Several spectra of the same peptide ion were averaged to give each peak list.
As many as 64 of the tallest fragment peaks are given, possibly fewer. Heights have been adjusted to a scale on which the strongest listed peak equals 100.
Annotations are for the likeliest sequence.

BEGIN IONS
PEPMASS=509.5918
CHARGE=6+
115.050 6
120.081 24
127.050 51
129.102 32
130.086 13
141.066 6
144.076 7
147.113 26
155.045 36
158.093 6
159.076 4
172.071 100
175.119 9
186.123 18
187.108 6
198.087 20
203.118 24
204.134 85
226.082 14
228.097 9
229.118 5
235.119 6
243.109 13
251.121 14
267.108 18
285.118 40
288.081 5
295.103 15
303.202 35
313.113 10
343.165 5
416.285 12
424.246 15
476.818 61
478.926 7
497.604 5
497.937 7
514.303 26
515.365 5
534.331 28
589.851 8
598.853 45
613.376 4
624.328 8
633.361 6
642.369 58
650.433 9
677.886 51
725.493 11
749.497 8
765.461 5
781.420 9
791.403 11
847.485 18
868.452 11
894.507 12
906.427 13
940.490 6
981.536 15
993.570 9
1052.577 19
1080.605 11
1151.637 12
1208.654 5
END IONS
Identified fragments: y1+ = 147.113 | y2+ = 204.134 | y3+ = 303.202 | y4+ = 416.285 | y7+ = 725.493 | y9++ = 476.818 | y10++ = 534.331 | y11++ = 598.853 | y12++ = 642.369 | y13++ = 677.886 | y1-H2O+ = 129.102 | y1-NH3+ = 130.086 | y2-H2O+ = 186.123 | y2-NH3+ = 187.108 | y11-H2O++ = 589.851 | y12-H2O++ = 633.361 | b2-H2O+ = 198.087 | b3-H2O+ = 313.113 | internal AS-H2O = 141.066 | internal AS = 159.076
Possible peptides:
* SQN(+0.98)ESLM(+15.99)SVIEYKGN(+0.98)ASEDARPIVLVGK: fairly confident
Molecular formula: C130H214N34O48S; Intensity explained: 45%; Backbone bonds with an ion: 10 of 27; From protein: Cytosol aminopeptidase (pepA, P68767); Organism: Escherichia coli

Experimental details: The sample was prepared from Escherichia coli. Fragmented using HCD.